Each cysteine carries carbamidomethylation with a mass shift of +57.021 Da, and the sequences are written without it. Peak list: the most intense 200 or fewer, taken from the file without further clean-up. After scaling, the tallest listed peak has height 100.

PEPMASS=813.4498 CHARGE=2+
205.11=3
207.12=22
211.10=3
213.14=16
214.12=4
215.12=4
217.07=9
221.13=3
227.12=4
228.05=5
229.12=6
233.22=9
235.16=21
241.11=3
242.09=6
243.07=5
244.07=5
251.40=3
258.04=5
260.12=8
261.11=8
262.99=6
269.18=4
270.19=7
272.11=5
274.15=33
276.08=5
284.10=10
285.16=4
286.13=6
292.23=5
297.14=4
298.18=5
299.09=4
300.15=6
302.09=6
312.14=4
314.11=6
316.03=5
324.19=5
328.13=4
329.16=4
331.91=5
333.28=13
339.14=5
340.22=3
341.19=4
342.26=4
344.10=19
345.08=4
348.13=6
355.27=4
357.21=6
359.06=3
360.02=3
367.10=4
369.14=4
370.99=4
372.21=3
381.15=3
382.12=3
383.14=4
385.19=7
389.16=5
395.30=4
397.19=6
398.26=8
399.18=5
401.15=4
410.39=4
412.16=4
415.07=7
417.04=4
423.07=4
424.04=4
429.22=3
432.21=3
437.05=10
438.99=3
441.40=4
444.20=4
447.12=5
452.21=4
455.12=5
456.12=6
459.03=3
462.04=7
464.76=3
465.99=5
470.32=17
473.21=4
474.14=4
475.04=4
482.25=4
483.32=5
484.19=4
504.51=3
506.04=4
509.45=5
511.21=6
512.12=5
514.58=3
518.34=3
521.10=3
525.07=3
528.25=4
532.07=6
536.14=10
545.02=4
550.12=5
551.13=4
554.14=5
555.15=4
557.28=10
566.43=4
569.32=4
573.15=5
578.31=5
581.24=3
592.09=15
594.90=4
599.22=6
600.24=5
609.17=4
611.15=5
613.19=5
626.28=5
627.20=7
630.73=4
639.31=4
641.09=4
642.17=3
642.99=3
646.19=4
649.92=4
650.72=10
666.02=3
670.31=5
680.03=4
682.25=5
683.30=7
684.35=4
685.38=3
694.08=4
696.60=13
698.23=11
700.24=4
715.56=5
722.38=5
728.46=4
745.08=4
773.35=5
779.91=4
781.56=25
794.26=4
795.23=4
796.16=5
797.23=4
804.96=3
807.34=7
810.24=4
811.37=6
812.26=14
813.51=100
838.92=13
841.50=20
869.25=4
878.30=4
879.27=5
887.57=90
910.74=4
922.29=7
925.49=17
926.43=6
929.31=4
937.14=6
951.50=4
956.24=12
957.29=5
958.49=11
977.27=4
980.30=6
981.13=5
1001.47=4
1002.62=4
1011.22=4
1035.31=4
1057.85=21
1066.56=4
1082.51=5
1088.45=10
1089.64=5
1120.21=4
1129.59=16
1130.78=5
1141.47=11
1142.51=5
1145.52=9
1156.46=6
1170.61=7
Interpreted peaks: y2 (260.12); y4 (470.32); y5 (557.28); y8++ (462.04); y13++ (696.60); b2 (235.16); b9 (956.24); b2-H2O (217.07); a2 (207.12); b9 isotope (957.29)
Possible peptides:
1. SFIGDALDHLSPLIK, 0.99
Modified residues: none
Elemental formula: C75H120N18O22
Monoisotopic mass: 1624.8825 Da
Mass error: +1.6 ppm
Explained intensity: 9%
Bonds covered: 6 of 14
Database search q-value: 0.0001
From protein: Pulcherriminic acid synthase (cypX, O34926)
Species: Bacillus subtilis
Order not shown by the fragments: S1-F2, I3-L7, D8-H9, P12-L13, I14-K15

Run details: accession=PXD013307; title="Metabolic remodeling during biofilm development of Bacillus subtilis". The sample was taken from Bacillus subtilis subsp. subtilis NCIB 3610 = ATCC 6051 = DSM 10. Sample details: strain: NCIB 3610; material: pellicle biofilm cells; time: 28 h. For digestion, trypsin was used. The fragmentation method was HCD. Expect fragment mass errors of up to 0.5 m/z.